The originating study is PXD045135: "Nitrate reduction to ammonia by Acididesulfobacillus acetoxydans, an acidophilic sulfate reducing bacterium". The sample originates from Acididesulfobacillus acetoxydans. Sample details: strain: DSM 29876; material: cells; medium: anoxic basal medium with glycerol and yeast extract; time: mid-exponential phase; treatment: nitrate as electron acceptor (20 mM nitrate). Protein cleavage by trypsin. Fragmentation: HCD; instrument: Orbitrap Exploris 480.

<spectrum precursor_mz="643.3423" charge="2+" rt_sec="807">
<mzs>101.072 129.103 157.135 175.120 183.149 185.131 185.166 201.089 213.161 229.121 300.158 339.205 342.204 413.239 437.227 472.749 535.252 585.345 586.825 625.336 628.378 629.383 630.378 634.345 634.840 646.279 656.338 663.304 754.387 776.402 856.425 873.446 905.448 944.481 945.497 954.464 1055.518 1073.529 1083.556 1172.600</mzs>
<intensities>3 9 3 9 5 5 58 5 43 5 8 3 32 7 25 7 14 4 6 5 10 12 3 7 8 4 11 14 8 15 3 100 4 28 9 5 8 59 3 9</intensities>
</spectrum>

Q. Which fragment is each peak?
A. [(535.252, "y5"), (663.304, "y6"), (776.402, "y7"), (873.446, "y8"), (437.227, "y8^2"), (944.481, "y9"), (472.749, "y9^2"), (1073.529, "y10"), (1172.600, "y11"), (213.161, "b2"), (342.204, "b3"), (413.239, "b4"), (646.279, "y6-NH3"), (856.425, "y8-NH3"), (1055.518, "y10-H2O"), (185.166, "a2"), (634.345, "prec-H2O^2"), (634.840, "prec-NH3^2"), (201.089, "int EA"), (229.121, "int VE"), (300.158, "int VEA"), (339.205, "int PLQ"), (101.072, "Imm-Q")]

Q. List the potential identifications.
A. IVEAPLQGRSDT - 99%

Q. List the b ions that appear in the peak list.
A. b2, b3 and b4.